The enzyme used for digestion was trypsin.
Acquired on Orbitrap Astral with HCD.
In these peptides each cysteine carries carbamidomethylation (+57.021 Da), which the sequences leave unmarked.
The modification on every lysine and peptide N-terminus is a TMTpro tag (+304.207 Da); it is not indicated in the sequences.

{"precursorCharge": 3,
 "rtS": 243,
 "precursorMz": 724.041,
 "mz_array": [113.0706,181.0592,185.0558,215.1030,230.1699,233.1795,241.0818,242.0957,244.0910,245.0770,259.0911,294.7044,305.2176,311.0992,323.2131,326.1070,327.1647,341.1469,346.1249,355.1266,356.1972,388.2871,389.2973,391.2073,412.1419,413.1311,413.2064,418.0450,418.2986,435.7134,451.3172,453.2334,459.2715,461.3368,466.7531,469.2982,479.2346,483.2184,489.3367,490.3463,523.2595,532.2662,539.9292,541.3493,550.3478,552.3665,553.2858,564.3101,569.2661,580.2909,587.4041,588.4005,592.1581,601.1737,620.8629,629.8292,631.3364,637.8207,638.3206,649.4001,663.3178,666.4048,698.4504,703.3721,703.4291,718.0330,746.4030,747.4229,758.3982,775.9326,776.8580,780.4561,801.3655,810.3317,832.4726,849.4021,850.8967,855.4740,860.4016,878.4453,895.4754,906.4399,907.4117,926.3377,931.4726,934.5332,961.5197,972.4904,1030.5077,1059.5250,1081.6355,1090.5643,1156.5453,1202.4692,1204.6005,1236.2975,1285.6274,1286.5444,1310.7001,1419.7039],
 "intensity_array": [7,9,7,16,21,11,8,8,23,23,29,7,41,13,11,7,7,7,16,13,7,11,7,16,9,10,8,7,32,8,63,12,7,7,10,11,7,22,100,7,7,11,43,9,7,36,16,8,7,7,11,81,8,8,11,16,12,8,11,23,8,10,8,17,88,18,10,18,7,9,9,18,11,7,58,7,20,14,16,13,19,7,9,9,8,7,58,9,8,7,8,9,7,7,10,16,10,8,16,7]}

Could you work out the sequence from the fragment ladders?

The precursor at m/z 724.041 with charge 3+ has a neutral mass of 2169.101 Da.

y ions: C-terminus first, starting mass water plus a proton (19.018):
y1 451.3172: +432.2994 = K(+304.21)
y2 552.3665: +101.0493 = T
y3 666.4048: +114.0383 = N
y4 780.4561: +114.0513 = N
y5 895.4754: +115.0193 = D
The last y ion falls 1274.63 short of MH+, which corresponds to a stretch that the mass alone does not identify

b-ion series, N-terminus onward, starting at 1.007 (a proton):
b1 418.2986: +417.2913 = L/I with the terminal +304.21
b2 489.3367: +71.0381 = A
b3 588.4005: +99.0638 = V
b4 703.4291: +115.0286 = D
b5 832.4726: +129.0435 = E
b6 961.5197: +129.0471 = E
b7 1090.5643: +129.0446 = E
b8 1204.6005: +114.0362 = N

The complement of y 895.4754 lies 71.04 from b 1204.6005: A

Spectrum assigned to LAVDEEENADNNTK (calc. 2169.105 Da). The ladders do not distinguish L from I.

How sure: 0.99
Interpreted peaks: 489.3367 is b(2), 703.4291 is b(4), 588.4005 is b(3), 451.3172 is y(1), 961.5197 is b(6), 832.4726 is b(5), 552.3665 is y(2), 418.2986 is b(1), 895.4754 is y(5), 718.0330 is prec-H2O 3+, 780.4561 is y(4), 878.4453 is y(5)-NH3, 532.2662 is y(7)-NH3 2+, 1204.6005 is b(8), 666.4048 is y(3), 1090.5643 is b(7), 461.3368 is a(2)